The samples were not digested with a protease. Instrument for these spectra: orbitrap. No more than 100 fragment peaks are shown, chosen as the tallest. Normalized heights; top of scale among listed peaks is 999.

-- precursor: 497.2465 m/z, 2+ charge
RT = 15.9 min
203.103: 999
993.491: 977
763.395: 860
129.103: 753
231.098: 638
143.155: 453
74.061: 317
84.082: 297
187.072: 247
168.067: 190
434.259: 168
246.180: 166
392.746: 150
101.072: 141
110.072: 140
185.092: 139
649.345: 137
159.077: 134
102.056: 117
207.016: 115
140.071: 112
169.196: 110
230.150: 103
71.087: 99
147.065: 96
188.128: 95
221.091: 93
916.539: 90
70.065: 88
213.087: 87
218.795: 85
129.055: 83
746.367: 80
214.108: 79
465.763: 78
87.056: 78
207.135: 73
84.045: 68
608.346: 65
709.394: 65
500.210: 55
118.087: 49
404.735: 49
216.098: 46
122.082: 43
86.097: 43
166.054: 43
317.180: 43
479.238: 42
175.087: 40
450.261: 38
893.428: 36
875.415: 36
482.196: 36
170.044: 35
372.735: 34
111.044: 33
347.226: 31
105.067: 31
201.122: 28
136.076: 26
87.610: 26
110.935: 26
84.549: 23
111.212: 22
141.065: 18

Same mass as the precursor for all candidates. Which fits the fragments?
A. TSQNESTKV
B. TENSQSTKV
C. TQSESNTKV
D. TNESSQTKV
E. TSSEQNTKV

Candidate B.

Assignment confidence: 0.99
Fragment annotation: a2 at 203.10; y7 at 763.40; b2 at 231.10; a1 at 74.06; imm(K-NH3) at 84.08; y4 at 434.26; y2 at 246.18; imm(Q) at 101.07; y6 at 649.35; imm(E) at 102.06; b2-H2O at 213.09; y7-NH3 at 746.37; imm(N) at 87.06; imm(E-H2O) at 84.05; y1 at 118.09; internal STK at 317.18; y8-NH3 at 875.42; y3 at 347.23